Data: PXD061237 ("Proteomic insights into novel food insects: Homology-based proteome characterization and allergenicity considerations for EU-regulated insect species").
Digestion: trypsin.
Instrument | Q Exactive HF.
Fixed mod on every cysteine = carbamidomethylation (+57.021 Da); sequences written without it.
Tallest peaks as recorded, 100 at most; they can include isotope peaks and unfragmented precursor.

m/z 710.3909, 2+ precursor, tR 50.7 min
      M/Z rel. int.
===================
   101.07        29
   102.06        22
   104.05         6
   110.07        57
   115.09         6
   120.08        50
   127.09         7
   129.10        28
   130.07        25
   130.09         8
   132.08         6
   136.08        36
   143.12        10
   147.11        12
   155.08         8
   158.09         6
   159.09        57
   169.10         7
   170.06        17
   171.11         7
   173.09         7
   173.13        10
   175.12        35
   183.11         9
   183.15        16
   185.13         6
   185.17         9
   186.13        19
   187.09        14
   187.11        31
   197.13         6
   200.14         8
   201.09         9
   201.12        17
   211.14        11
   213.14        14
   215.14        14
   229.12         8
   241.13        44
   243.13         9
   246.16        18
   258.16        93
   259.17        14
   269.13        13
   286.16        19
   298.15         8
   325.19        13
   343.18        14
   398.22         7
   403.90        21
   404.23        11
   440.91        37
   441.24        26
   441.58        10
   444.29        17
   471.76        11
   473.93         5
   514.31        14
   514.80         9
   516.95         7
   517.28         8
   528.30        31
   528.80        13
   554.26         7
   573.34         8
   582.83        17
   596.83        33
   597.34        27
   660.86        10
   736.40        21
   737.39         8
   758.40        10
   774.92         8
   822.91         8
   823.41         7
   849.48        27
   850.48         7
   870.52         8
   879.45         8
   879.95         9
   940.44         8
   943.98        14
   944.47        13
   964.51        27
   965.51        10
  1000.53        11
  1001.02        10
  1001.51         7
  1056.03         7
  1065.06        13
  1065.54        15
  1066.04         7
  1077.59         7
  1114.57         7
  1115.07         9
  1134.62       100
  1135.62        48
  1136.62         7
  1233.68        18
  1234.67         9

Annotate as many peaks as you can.
175.12: y1 | 444.29: y4 | 573.34: y5 | 736.40: y6 | 849.48: y7 | 964.51: y8 | 1077.59: y9 | 1134.62: y10 | 1233.68: y11 | 286.16: b2 | 343.18: b3 | 158.09: y1-NH3 | 258.16: a2 | 102.06: imm E | 136.08: imm Y | 159.09: imm W | 259.17: a2+i | 850.48: y7+i | 965.51: y8+i | 1135.62: y10+i | 1136.62: y10+2i | 1234.67: y11+i

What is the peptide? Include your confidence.
WVGLDLYEGIVR
Posterior probability: 99%
Other possibilities: none found

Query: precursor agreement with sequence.
The computed m/z is 710.3852; the error is therefore +8.1 ppm.

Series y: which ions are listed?
y1, y4, y5, y6, y7, y8, y9, y10 and y11.

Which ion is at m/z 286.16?
m/z 286.16, ion b2, the first 2 residues (WV), charge 1+.